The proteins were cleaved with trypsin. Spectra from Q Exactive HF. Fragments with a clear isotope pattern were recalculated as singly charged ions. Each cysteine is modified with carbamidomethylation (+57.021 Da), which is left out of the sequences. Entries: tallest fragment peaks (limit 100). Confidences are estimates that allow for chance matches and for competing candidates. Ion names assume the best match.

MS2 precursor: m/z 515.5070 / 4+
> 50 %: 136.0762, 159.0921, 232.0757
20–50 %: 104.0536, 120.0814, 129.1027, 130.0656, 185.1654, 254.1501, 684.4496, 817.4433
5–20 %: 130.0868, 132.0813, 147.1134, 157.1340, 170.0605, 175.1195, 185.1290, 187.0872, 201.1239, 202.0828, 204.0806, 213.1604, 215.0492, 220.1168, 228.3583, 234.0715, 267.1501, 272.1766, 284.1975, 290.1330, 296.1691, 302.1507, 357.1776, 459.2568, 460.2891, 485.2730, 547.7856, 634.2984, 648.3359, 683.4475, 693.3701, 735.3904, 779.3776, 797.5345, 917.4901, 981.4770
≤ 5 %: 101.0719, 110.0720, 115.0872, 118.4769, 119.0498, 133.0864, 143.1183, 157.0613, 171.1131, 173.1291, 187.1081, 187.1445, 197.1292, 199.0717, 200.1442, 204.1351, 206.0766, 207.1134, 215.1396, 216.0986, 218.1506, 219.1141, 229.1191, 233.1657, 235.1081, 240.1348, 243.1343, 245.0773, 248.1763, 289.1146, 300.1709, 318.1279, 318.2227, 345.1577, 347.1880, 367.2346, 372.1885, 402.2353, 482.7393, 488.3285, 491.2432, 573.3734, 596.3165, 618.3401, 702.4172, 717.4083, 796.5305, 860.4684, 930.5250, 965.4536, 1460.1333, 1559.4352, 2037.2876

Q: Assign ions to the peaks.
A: 101.0719 imm(Q), 104.0536 imm(M), 110.0720 imm(H), 129.1027 y1-H2O, 130.0868 y1-NH3, 136.0762 imm(Y), 147.1134 y1, 159.0921 imm(W), 201.1239 y2-NH3, 218.1506 y2, 240.1348 b2-NH3, 289.1146 internal SNS, 347.1880 y7++, 357.1776 internal QDL, 372.1885 b3, 402.2353 y4, 459.2568 y5, 485.2730 b4, 491.2432 y10++, 547.7856 y11++, 596.3165 y6, 648.3359 b5, 693.3701 y7, 779.3776 b6, 965.4536 b7, 981.4770 y10

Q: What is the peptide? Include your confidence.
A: KQDLYMWLSNSPHGPSAK
Reliability: very strong, 99%

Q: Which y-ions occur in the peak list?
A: y1, y2, y4, y5, y6, y7, y10 and y11.